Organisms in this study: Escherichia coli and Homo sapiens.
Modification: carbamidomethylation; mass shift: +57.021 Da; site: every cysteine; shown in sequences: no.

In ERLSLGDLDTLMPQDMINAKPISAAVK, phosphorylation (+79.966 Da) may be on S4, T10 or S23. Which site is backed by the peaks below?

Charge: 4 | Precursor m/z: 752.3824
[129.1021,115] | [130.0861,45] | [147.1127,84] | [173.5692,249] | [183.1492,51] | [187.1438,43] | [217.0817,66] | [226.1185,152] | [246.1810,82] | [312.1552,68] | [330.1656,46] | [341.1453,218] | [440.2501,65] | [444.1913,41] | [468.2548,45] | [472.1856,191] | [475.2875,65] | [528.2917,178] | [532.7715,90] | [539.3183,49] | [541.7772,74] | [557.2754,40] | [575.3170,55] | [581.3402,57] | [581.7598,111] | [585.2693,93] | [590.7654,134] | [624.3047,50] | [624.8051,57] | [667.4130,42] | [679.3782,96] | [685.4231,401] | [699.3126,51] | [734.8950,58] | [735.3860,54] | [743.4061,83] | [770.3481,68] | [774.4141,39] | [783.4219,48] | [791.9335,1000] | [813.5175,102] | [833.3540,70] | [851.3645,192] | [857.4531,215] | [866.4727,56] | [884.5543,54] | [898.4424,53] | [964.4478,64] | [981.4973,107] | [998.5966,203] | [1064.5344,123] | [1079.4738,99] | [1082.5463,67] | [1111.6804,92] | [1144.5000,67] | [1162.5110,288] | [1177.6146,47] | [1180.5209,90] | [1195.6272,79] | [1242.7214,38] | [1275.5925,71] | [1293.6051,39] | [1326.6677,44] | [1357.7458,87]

The modification must be on S4, not on T10, to fit b7 at 851.3645, b8 at 964.4478 and b9 at 1079.4738. The fragment evidence, y7 at 685.4231, y15²⁺ at 791.9335 and y16²⁺ at 857.4531, agrees with S4 but not with S23. Position of the modification: S4. Written out: ERLS(ph)LGDLDTLMPQDMINAKPISAAVK.

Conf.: 99%
Peak annotations: 791.9335 is y15²⁺, 685.4231 is y7, 1162.5110 is b10-H2O, 341.1453 is internal PQD, 857.4531 is y16²⁺, 998.5966 is y10, 851.3645 is b7, 472.1856 is internal MPQD, 528.2917 is y15³⁺, 226.1185 is internal PQ, 590.7654 is b10²⁺, 129.1021 is y1-H2O, 581.7598 is b10-H2O²⁺, 981.4973 is b9-H3PO4, 813.5175 is y8, 1079.4738 is b9, 679.3782 is y13²⁺, 585.2693 is internal PQDMI, 1111.6804 is y11, 1180.5209 is b10, 1357.7458 is y13, 147.1127 is y1, 743.4061 is y14²⁺, 246.1810 is y2, 1195.6272 is b11-H3PO4, 541.7772 is b10-H3PO4²⁺, 1275.5925 is b11-H2O, 833.3540 is b7-H2O, 312.1552 is internal LDT-H2O, 1082.5463 is b10-H3PO4, 217.0817 is internal DT, 475.2875 is y5, 440.2501 is internal PISAA, 964.4478 is b8, 734.8950 is y14-NH3²⁺, 581.3402 is b5-H3PO4, 866.4727 is b8-H3PO4, 884.5543 is y9, 735.3860 is y14-NH3²⁺+i, 699.3126 is internal PQDMIN, 539.3183 is internal PISAAV, 783.4219 is y15-NH3²⁺, 330.1656 is internal LDT, 468.2548 is b4-H3PO4, 130.0861 is y1-NH3, 1326.6677 is b12-H3PO4, 667.4130 is y7-H2O, 1293.6051 is b11, 1242.7214 is y12